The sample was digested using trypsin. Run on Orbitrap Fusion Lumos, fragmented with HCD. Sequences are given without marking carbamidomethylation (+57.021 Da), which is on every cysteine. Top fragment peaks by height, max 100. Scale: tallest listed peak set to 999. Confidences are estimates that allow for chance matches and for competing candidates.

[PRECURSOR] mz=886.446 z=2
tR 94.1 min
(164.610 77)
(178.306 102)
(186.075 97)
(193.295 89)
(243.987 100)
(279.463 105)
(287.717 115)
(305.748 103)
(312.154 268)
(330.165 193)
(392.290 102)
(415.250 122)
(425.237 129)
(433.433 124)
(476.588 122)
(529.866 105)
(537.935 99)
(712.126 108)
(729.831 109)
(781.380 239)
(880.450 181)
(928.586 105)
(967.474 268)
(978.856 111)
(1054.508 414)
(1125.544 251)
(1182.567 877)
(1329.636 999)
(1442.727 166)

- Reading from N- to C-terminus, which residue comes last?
  Arginine (R)

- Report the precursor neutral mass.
  1770.877 Da, found by subtracting 1.00728 from the m/z and multiplying the difference by 2.

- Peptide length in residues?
  It has 17 residues.

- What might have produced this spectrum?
  ESIIFGASSVDFSLSGR [almost certain]

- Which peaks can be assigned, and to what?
  312.154 [b3-H2O], 330.165 [b3], 425.237 [b4-H2O], 781.380 [y7], 880.450 [y8], 967.474 [y9], 1054.508 [y10], 1125.544 [y11], 1182.567 [y12], 1329.636 [y13], 1442.727 [y14]

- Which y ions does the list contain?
  y7, y8, y9, y10, y11, y12, y13 and y14.

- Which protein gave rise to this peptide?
  Guanine nucleotide-binding protein subunit beta-5 (GNB5, O14775), residues 322 to 338.

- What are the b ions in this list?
  b3.

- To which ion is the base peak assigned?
  The identity of the m/z 1329.636 peak is y13: the last 13 residues (FGASSVDFSLSGR), charge 1+.